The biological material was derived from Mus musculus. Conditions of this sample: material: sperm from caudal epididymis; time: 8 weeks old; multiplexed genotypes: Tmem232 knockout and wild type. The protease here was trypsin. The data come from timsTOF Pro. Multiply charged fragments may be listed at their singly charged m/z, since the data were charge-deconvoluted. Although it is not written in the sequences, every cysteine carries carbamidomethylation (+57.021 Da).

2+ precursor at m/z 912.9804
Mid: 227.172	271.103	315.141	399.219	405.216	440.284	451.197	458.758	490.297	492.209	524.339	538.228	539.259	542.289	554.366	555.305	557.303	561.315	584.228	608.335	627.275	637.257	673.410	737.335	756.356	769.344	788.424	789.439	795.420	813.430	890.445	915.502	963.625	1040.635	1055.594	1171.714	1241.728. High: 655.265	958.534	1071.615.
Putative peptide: AYDSFAVLGLDLWQVK, 0.90
Chemical formula: C87H129N19O24; Theoretical neutral mass: 1823.9458 Da; Share of listed intensity explained: 48%; Bond coverage: 6 of 15; Measured neutral mass: 1823.946 Da; Peptide ends: one end was not made by the enzyme; Residues whose order the peaks leave open: A1-F5, G9-L10, L12-K16
Identified fragments: 673.410 [y5] | 788.424 [y6] | 958.534 [y8] | 1071.615 [y9] | 1241.728 [y11] | 584.228 [b5] | 655.265 [b6] | 637.257 [b6-H2O] | 627.275 [a6] | 399.219 [int. LGLD]